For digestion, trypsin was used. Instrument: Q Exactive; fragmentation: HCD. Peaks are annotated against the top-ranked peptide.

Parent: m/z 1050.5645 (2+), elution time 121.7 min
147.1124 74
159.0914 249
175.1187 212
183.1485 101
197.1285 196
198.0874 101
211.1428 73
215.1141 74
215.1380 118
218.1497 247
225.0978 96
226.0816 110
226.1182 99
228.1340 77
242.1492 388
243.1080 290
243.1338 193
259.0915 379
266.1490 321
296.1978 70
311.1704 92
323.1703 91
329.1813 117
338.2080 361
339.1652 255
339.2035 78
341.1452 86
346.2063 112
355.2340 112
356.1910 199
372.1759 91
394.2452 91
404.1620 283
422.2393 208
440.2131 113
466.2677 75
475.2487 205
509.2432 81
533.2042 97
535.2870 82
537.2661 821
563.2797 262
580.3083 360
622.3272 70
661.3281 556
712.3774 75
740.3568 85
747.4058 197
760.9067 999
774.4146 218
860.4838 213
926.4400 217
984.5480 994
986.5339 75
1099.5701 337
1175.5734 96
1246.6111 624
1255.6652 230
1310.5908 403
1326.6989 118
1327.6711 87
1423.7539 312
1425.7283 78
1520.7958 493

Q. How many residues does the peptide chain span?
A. It has 19 residues.

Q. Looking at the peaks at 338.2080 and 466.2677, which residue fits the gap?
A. With a residue mass of 128.0586, glutamine (Q) matches the gap of 128.0597.

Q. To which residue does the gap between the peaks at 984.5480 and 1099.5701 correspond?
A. The gap comes to 115.0221. The residue that fits is aspartate (D), residue mass 115.0269.

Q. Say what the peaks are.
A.
147.1124,y1
218.1497,y2
346.2063,y3
475.2487,y4
661.3281,y5
984.5480,y8
1099.5701,y9
1255.6652,y11
1423.7539,y13
712.3774,y13++
1520.7958,y14
760.9067,y14++
338.2080,b3
466.2677,b4
580.3083,b5
774.4146,b7
1326.6989,b13
329.1813,y3-NH3
986.5339,y18-NH3++
563.2797,b5-NH3
197.1285,a2
183.1485,int. PI-CO
211.1428,int. PI
215.1141,int. QN-CO
226.1182,int. PAG
228.1340,int. AGV
242.1492,int. LQ
243.1080,int. QN
266.1490,int. PPA
323.1703,int. PPAG
355.2340,int. LLQ
356.1910,int. LQN
422.2393,int. PPAGV
440.2131,int. PAGVD
537.2661,int. PPAGVD
159.0914,imm(W)

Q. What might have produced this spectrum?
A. (pyro)-QLLQNPPAGVDPIIWEQAK (confidence 99%)

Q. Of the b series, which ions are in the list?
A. b3, b4, b5, b7 and b13.

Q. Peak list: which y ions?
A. y1, y2, y3, y4, y5, y8, y9, y11, y13 and y14.

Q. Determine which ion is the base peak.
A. That's y14++ at m/z 760.9067, in other words the last 14 residues (PPAGVDPIIWEQAK), charge 2+.

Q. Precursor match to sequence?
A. The mass error is +4.4 ppm, as the calculated m/z is 1050.5598.